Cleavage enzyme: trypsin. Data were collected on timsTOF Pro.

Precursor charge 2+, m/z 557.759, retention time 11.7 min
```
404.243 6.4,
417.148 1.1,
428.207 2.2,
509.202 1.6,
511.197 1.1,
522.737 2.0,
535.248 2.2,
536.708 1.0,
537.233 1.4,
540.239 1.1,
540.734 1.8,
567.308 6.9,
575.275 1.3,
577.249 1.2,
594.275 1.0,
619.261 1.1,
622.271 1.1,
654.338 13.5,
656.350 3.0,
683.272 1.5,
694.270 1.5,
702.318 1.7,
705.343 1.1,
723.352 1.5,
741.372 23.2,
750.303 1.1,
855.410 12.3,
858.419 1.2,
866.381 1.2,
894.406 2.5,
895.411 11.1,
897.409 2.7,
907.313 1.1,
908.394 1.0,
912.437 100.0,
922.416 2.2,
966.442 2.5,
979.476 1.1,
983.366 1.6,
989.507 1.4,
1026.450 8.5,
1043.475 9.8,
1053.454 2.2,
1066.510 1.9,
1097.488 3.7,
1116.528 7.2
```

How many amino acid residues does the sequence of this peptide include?
Number of residues: 11.

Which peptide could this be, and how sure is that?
{"AMGNSSYLGSK": "99%"}

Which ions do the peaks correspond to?
y4 at 404.243 | y8^2 at 428.207 | y5 at 567.308 | y6 at 654.338 | y7-H2O at 723.352 | y7 at 741.372 | y8 at 855.410 | y9-H2O at 894.406 | y9-NH3 at 895.411 | y9 at 912.437 | y10-NH3 at 1026.450 | y10 at 1043.475